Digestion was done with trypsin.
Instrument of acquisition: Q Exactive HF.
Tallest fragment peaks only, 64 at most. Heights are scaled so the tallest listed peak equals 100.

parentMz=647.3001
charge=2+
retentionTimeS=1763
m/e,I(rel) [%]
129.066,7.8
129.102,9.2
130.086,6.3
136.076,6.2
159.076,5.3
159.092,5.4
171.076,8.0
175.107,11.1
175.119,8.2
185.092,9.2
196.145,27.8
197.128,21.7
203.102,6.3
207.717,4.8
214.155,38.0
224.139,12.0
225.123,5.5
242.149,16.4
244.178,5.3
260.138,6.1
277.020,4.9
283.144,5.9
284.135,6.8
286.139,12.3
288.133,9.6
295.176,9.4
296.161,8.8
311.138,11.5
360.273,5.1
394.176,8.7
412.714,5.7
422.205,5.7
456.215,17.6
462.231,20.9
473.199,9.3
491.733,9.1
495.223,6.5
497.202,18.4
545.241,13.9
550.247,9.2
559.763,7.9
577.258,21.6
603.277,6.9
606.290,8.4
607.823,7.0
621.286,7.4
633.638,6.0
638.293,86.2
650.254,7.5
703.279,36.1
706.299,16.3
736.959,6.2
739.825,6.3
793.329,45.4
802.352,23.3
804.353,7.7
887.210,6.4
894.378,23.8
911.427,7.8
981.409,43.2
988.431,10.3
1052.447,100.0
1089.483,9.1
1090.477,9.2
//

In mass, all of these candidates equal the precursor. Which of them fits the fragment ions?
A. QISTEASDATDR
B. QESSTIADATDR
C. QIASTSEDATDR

C, i.e. QIASTSEDATDR. Matches (b and y ions) = 5 for A, 3 for B and 9 for C.

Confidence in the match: high
Matched peaks:
175.119 y1 +R
462.231 y4 +ATD
577.258 y5 +D
706.299 y6 +E
793.329 y7 +S
894.378 y8 +T
981.409 y9 +S
1052.447 y10 +A
242.149 b2 +QI
224.139 b2-H2O
225.123 b2-NH3
295.176 b3-H2O
296.161 b3-NH3
214.155 a2
638.293 p-H2O++
159.076 int. AS